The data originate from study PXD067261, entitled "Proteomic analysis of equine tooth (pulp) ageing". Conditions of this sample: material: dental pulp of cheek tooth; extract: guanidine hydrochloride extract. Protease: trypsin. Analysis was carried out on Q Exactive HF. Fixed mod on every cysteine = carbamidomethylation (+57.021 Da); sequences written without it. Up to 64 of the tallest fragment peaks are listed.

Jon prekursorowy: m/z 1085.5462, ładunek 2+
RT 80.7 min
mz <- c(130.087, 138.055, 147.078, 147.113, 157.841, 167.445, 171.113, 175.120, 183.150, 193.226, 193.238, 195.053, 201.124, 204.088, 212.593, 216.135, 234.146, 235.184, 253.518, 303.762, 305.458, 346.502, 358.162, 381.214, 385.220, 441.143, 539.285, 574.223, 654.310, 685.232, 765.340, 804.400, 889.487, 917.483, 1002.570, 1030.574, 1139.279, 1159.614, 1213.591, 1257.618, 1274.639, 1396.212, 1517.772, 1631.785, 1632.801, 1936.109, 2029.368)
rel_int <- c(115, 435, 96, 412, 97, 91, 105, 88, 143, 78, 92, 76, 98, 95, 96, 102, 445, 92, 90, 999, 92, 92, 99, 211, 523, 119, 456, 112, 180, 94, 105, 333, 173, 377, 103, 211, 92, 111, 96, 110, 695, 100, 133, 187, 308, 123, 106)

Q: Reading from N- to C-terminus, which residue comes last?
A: Lysine [K].

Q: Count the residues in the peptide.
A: Length: 19 residues.

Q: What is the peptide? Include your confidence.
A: RLDFTGNLIEDIEDGTFSK 99%

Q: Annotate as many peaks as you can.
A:
b11	1274.639
b3	385.220
y5	539.285
y2	234.146
y1	147.113
b8	917.483
b7	804.400
b14 iso1	1632.801
y3	381.214
b9	1030.574
b14	1631.785
y6	654.310
a8	889.487
y1-NH3	130.087
b10	1159.614
b11-NH3	1257.618
y7-H2O	765.340
a9	1002.570
y2-H2O	216.135
int(IED)	358.162

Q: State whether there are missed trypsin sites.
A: 1 found, after R1.